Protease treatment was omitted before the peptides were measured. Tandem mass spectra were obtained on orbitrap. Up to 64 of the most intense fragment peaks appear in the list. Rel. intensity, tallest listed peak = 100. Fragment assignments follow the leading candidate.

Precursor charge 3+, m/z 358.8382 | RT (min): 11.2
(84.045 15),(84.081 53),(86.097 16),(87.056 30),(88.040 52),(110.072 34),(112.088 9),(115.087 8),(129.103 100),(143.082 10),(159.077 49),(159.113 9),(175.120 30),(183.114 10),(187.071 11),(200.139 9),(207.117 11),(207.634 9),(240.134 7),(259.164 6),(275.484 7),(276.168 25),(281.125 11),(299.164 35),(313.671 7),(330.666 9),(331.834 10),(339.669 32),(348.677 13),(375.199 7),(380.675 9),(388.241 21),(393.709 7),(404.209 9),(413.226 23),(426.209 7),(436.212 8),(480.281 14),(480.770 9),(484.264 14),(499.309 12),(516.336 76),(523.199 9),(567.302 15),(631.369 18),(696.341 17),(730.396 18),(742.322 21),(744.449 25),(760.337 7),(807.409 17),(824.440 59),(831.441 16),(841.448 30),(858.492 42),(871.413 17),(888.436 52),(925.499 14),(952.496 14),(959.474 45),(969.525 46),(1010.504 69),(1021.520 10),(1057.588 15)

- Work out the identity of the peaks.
  84.05 immonium E-H2O, 84.08 immonium K-NH3, 88.04 a1, 110.07 immonium H, 112.09 immonium R-NH3, 159.08 a2, 175.12 y1, 187.07 b2, 207.12 y3++, 276.17 y2, 348.68 y6-CH4SO++, 380.68 y6++, 413.23 y3, 436.21 y7-NH3++, 484.26 y4, 567.30 y5-CH4SO, 696.34 y6-CH4SO, 760.34 y6, 824.44 y7-CH4SO, 871.41 y7-NH3, 888.44 y7, 959.47 y8

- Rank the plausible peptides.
  - DAKEM[Oxidation]AHTR (confident, 99%)

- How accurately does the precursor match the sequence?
  Theory gives m/z 358.8381; the error is then +0.4 ppm.

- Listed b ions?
  b2.

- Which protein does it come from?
  Unconventional myosin-Va (MYO5A, Q9Y4I1), residues 301 to 309.

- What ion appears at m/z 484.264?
  The peak at m/z 484.264 is y4: the last 4 residues (AHTR), charge 1+.